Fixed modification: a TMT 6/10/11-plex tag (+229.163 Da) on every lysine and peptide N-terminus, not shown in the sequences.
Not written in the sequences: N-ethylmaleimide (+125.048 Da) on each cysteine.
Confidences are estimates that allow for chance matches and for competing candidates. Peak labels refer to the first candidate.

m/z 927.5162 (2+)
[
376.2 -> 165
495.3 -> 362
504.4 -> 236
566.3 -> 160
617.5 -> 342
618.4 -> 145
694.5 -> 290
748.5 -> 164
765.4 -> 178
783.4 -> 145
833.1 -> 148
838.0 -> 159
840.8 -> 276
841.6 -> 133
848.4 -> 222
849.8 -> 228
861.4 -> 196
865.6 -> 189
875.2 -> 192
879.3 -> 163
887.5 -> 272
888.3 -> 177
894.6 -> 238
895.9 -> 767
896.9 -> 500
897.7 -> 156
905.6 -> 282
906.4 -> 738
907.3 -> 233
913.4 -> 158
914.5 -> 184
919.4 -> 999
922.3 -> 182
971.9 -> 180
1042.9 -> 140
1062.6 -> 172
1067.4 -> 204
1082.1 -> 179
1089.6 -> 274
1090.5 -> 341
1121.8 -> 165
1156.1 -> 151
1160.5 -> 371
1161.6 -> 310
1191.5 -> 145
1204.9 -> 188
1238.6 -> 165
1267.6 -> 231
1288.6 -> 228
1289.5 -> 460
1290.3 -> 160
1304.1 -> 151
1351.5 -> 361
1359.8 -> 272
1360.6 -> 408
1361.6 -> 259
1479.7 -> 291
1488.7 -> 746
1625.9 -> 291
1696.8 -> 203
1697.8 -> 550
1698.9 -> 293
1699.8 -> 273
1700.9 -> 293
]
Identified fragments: y1 +K = 376.2 | y2 +Q = 504.4 | y3 +L = 617.5 | y4 +M = 748.5 | y5 +L = 861.4 | y7 +AC = 1160.5 | y8 +Q = 1288.6 | y9 +A = 1359.8 | b2 +HQ = 495.3 | b3 +A = 566.3 | b4 +Q = 694.5 | b5 +A = 765.4 | y6 or b7-NH3 = 1089.6 | prec-NH3^2 = 919.4 | y3 isotope = 618.4 | y7 isotope = 1161.6
Possible identities:
  HQAQACLMLQK | 0.99
Chemical formula: C75[13C]8H138N20[15N]2O21S2 | Monoisotopic mass: 1853.0057 Da | Precursor mass error: +6.5 ppm | Backbone bonds with an ion: 9 of 10 | Taxon: Mus musculus | Order not shown by the fragments: H1-Q2

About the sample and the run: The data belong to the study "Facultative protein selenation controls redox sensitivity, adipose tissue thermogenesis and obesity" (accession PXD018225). Biological source: Mus musculus. The peptides result from digestion with trypsin. Data were collected with CID fragmentation on LTQ Orbitrap Velos. Fragment masses are of low resolution, good to about 0.5 m/z.